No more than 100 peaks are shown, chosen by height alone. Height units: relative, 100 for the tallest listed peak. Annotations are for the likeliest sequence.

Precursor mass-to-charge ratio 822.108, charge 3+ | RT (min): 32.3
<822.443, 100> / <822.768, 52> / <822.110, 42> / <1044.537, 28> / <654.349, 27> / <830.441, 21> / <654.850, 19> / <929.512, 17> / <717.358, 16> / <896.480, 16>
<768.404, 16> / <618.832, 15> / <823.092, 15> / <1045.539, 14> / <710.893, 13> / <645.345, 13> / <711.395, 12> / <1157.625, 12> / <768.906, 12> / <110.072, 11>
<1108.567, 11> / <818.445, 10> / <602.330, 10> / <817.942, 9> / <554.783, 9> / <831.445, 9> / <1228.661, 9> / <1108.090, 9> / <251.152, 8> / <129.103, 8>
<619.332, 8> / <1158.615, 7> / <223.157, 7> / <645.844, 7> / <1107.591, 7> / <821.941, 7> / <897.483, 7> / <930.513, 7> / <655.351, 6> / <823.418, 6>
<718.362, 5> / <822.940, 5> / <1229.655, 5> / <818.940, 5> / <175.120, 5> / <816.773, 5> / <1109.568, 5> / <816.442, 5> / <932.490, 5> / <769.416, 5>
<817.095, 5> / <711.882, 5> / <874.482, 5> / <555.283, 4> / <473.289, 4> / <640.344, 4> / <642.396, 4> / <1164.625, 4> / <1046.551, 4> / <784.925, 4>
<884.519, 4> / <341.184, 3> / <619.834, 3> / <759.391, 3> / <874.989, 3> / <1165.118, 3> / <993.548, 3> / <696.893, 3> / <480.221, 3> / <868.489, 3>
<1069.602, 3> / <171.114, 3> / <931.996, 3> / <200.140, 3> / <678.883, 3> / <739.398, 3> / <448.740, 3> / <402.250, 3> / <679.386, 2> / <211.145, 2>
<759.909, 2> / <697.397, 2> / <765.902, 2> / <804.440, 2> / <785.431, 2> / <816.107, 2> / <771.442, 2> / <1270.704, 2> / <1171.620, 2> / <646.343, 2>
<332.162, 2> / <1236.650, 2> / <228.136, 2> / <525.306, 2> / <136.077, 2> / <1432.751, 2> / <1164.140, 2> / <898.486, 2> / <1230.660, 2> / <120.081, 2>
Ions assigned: [(175.120, "y1"), (402.250, "y4"), (473.289, "y5"), (602.330, "y6"), (717.358, "y7"), (830.441, "y8"), (929.512, "y9"), (1044.537, "y10"), (1157.625, "y11"), (1228.661, "y12"), (678.883, "y13++"), (784.925, "y15++"), (1107.591, "y20++"), (1164.140, "y21++"), (251.152, "b2"), (480.221, "b4"), (896.480, "b7"), (448.740, "b7++"), (1108.567, "b9"), (554.783, "b9++"), (1236.650, "b10"), (618.832, "b10++"), (654.349, "b11++"), (710.893, "b12++"), (768.404, "b13++"), (817.942, "b14++"), (874.482, "b15++"), (931.996, "b16++"), (645.345, "b11-H2O++"), (223.157, "a2"), (868.489, "a7"), (816.107, "precursor-H2O+++"), (816.442, "precursor-NH3+++"), (822.110, "precursor+++"), (171.114, "int(AV)"), (200.140, "int(KA)"), (211.145, "int(LP)"), (228.136, "int(IN)"), (341.184, "int(PDK)"), (525.306, "int(PDKAI)"), (110.072, "H immonium"), (120.081, "F immonium"), (555.283, "b9++ 13C"), (619.332, "b10++ 13C"), (619.834, "b10++ 13C2"), (645.844, "b11-H2O++ 13C"), (646.343, "b11-H2O++ 13C2"), (654.850, "b11++ 13C"), (655.351, "b11++ 13C2"), (679.386, "y13++ 13C"), (711.395, "b12++ 13C"), (718.362, "y7 13C"), (768.906, "b13++ 13C"), (785.431, "y15++ 13C"), (816.773, "precursor-NH3+++ 13C"), (818.445, "b14++ 13C"), (818.940, "b14++ 13C2"), (822.443, "precursor+++ 13C"), (831.445, "y8 13C"), (874.989, "b15++ 13C"), (897.483, "b7 13C"), (898.486, "b7 13C2"), (930.513, "y9 13C"), (932.490, "b16++ 13C"), (1045.539, "y10 13C"), (1046.551, "y10 13C2"), (1108.090, "y20++ 13C"), (1109.568, "b9 13C"), (1229.655, "y12 13C"), (1230.660, "y12 13C2")]
Best candidate: HINDRFLPDKAIDVIDEAGAVR (confident, 99%)
Modified residues: none
Formula: C108H174N32O34
Theoretical neutral mass: 2463.2870 Da
Share of listed intensity explained: 79%
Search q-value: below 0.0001
Observed mass: 2463.302 Da

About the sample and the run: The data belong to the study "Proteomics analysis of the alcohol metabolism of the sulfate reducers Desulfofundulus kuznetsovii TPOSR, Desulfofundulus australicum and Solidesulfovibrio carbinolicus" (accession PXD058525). Sample conditions: material: cells; genotype: wild type; treatment: electron donor: methanol; dose: 20 mM; medium: sulfate basal medium with cobalt and vitamin B12; time: mid-exponential phase. The digest was prepared with trypsin. Run on Orbitrap Exploris 480, fragmented with HCD.